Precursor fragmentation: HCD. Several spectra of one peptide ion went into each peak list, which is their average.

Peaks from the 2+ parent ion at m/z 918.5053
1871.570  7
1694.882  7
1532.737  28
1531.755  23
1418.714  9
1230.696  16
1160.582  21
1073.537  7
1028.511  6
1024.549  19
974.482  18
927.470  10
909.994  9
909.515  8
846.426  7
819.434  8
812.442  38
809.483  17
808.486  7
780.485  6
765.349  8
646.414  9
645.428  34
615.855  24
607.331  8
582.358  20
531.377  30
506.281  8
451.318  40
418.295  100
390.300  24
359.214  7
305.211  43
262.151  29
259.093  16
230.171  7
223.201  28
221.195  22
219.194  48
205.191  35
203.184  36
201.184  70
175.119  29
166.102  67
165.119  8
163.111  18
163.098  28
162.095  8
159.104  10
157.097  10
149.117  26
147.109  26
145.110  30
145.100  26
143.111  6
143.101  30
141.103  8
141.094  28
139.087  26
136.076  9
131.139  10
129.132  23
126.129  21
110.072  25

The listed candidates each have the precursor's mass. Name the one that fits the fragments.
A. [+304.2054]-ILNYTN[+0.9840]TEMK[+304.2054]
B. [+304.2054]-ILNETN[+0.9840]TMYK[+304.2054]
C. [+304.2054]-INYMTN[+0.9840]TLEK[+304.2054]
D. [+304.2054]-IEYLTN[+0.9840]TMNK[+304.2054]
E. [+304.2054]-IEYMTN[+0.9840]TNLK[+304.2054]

A

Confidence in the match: confident, 99%
Interpreted peaks: 451.318 [y1] | 582.358 [y2] | 812.442 [y4] | 927.470 [y5] | 1028.511 [y6] | 1418.714 [y9] | 418.295 [b1] | 531.377 [b2] | 645.428 [b3] | 808.486 [b4] | 909.515 [b5] | 1024.549 [b6] | 390.300 [a1] | 780.485 [a4] | 909.994 [parent-NH3^2] | 136.076 [imm. Y] | 305.211 [tag ion]